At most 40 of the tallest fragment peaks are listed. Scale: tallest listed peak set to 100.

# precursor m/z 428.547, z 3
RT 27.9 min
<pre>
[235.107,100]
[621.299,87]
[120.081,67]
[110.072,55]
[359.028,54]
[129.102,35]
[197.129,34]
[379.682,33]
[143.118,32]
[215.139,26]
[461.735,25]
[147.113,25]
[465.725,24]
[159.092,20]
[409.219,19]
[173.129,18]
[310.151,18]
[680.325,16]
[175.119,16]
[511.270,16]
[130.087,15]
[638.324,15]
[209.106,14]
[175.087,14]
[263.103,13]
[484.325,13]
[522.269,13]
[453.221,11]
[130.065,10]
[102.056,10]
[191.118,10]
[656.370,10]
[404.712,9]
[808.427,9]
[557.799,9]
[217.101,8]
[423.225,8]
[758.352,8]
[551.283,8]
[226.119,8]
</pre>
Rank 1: DFVNKEQFEK
Confidence in the match: near certain
Mods: none
Formula: C58H86N14O19
Backbone bonds with an ion: 7 of 9
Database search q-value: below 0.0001
Protein: Sulfurtransferase (FRAAL0943, Q0RS56)
Taxon: Frankia alni
Assigned peaks:
imm. E 102.056
imm. F 120.081
y_1-18 129.102
y_1-17 130.087
y_1 147.113
a_2 235.107
b_2 263.103
y_6^2+ 404.712
y_3 423.225
y_7-17^2+ 453.221
y_7^2+ 461.735
y_8^2+ 511.270
y_4 551.283
y_5 680.325
y_6 808.427

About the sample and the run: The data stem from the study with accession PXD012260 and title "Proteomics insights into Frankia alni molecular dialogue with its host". Species: Frankia alni ACN14a. The sample was digested using trypsin. MS/MS acquired on Q Exactive.